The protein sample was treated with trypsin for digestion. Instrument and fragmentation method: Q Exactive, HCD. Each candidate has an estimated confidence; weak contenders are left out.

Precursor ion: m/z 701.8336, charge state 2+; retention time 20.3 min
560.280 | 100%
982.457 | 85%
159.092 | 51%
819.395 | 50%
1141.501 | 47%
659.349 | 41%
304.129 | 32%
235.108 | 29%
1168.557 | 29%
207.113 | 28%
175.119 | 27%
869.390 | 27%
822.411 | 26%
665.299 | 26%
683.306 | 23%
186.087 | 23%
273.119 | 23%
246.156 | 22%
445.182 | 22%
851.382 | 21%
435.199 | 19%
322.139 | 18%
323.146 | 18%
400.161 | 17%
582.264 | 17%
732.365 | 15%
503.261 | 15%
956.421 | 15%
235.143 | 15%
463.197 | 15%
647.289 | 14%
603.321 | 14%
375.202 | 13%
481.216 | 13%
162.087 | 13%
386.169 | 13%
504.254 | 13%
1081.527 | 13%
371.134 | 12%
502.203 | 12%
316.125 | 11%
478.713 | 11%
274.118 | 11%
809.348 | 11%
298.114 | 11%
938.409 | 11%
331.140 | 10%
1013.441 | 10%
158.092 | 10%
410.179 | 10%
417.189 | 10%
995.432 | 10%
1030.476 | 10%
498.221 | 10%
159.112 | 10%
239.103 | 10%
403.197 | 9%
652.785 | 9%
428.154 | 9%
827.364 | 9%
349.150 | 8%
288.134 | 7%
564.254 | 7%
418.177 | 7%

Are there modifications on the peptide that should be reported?
Negative.

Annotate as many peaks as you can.
y1-NH3 = 158.092; y1 = 175.119; a2 = 207.113; b2 = 235.108; b3-H2O = 304.129; b3 = 322.139; b4-H2O = 403.197; y4 = 504.254; y5 = 603.321; y6 = 732.365; y7 = 819.395; y8 = 982.457; y9 = 1081.527; y10 = 1168.557

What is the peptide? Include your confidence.
YASVYSEVQNSR (0.99)

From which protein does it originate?
Pyrophosphate--fructose 6-phosphate 1-phosphotransferase subunit beta (LOC104242303, A0A1U7XXK2, Nicotiana sylvestris), residues 26 to 37 (shared; other genes: 1).

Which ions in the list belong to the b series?
b2 and b3.